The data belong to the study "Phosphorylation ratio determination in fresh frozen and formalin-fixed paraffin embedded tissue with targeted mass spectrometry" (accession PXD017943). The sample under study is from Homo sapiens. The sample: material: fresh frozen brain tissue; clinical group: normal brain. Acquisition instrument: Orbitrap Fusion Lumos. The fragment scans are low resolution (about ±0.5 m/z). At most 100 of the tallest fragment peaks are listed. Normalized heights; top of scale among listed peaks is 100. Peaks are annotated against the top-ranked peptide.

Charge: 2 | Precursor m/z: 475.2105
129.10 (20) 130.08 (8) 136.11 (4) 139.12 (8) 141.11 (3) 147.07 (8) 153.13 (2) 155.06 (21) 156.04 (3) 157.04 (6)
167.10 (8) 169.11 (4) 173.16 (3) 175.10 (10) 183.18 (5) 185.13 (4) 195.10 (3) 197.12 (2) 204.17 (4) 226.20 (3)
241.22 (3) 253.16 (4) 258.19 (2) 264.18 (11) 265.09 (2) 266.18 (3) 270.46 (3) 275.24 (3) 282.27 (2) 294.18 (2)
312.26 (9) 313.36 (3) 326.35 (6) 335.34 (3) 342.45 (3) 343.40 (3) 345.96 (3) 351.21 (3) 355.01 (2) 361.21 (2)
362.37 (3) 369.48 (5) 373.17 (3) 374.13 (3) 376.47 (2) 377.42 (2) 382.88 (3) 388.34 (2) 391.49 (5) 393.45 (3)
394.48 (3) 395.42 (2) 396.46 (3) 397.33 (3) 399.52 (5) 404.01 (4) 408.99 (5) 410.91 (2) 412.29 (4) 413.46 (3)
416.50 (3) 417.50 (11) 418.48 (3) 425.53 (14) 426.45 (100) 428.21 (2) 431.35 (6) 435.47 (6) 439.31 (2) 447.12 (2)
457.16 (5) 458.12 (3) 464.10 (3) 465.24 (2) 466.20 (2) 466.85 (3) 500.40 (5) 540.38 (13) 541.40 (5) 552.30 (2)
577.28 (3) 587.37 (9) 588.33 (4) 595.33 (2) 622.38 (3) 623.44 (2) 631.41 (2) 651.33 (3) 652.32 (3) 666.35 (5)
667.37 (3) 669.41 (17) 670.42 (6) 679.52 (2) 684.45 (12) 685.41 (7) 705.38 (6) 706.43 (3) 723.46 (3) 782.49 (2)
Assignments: y1 +R 175.10 | y5 669.41 | y6 +I 782.49 | b2-H3PO4 183.18 | b2-NH3 264.18 | a2 253.16 | y2 or b3-H3PO4 312.26 | y4 or b5-H3PO4 540.38 | precursor-H3PO4 2+ 426.45 | y5 M+1 670.42
Suggested sequence: S(+79.97)IEDLHR (confidence 0.50); else S(+79.97)LEDIHR (confidence 0.50)
The I/L forms fit the peaks equally well.
Neutral mass: 948.406 Da